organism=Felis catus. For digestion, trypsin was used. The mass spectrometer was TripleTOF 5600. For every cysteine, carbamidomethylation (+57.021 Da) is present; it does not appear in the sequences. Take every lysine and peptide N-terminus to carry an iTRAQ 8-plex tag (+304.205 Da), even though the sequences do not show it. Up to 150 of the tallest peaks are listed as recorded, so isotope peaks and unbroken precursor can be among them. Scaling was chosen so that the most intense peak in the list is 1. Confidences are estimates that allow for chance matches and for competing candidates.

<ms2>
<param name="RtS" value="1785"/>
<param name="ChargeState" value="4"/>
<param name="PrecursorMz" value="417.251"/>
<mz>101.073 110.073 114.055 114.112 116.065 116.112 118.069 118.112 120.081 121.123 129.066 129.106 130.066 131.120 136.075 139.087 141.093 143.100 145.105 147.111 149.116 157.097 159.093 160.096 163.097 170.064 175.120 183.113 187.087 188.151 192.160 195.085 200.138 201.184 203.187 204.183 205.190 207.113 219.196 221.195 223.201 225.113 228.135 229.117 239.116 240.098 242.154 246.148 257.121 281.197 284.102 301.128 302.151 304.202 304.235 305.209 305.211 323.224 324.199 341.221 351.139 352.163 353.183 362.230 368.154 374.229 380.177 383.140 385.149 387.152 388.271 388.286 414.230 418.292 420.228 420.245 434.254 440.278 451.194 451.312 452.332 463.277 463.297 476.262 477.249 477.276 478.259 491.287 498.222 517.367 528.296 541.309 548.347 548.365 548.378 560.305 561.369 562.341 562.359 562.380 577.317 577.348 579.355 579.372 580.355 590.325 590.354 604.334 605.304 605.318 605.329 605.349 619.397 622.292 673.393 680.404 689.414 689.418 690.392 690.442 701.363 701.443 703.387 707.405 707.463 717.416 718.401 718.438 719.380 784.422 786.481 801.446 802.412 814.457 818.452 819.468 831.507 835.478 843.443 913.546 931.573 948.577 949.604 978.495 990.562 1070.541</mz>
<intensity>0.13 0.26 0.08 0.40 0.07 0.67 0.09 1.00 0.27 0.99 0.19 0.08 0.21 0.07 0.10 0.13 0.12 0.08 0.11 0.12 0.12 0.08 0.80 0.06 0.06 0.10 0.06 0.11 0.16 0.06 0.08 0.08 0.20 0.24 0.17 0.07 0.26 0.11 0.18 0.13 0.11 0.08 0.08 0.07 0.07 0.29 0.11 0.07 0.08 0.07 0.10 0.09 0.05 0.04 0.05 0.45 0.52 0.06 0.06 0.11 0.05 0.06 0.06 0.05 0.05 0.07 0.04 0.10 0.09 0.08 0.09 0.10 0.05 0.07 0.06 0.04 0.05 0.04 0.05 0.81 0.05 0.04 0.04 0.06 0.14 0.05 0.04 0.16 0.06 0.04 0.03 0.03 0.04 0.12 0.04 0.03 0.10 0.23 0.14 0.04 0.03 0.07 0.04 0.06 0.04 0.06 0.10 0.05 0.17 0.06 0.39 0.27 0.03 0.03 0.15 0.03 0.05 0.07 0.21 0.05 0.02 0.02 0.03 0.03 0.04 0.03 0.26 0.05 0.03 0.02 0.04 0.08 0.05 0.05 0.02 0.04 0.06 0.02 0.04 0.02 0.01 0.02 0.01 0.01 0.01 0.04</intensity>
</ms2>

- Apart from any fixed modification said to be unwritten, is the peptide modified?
  The answer is no.

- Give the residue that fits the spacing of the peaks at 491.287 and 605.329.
  A residue mass of 114.043, that of asparagine (N), matches the observed gap of 114.042.

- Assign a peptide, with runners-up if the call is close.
  WNLLQQQK [99%]

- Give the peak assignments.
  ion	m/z
tag reporter	114.112
tag reporter	116.112
tag reporter	118.112
tag reporter	121.123
imm(W)	159.093
imm(W)+i	160.096
tag ion	305.209
y1	451.312
a1	463.297
b1	491.287
y2-NH3	562.341
y2	579.372
b2	605.329
y3-H2O	689.418
y3-NH3	690.392
b3	718.401
b4-NH3	814.457
y4-NH3	818.452
b4	831.507
y4	835.478
y5	948.577